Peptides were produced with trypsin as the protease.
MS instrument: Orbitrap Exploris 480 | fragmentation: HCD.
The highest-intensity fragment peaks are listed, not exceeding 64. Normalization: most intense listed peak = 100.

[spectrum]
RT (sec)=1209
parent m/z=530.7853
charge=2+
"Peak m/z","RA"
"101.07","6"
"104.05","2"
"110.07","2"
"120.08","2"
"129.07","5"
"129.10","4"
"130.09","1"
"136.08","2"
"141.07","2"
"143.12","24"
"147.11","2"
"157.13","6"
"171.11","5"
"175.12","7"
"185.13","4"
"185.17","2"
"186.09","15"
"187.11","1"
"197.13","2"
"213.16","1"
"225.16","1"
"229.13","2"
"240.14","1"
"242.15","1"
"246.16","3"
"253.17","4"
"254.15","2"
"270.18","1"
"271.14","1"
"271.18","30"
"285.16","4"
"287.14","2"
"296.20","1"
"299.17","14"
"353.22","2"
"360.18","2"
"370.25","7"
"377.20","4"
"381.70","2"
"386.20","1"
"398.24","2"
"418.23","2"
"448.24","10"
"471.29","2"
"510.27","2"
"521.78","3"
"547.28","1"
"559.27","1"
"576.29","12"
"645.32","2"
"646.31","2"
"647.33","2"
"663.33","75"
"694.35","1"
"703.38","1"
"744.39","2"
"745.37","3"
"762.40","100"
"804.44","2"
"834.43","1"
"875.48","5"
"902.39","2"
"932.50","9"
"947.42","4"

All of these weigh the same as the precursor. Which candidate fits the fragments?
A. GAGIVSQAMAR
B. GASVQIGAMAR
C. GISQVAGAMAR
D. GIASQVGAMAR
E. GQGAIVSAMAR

Pick A, GAGIVSQAMAR. Matched b and y ions by option: 14 for A, 6 for B, 7 for C, 6 for D and 6 for E.

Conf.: secure
Annotation: 101.07 a2, 104.05 imm(M), 129.07 b2, 143.12 internal-GI-CO, 171.11 internal-GI, 175.12 y1, 185.17 internal-IV-CO, 186.09 b3, 187.11 internal-VS, 213.16 internal-IV, 229.13 y2-NH3, 242.15 internal-AGI, 246.16 y2, 270.18 internal-GIV, 271.18 a4, 287.14 internal-SQA, 299.17 b4, 360.18 y3-NH3, 370.25 a5, 377.20 y3, 381.70 y7²⁺, 386.20 internal-VSQA, 398.24 b5, 448.24 y4, 521.78 precursor-H2O²⁺, 559.27 y5-NH3, 576.29 y5, 645.32 y6-H2O, 663.33 y6, 744.39 y7-H2O, 745.37 y7-NH3, 762.40 y7, 875.48 y8, 932.50 y9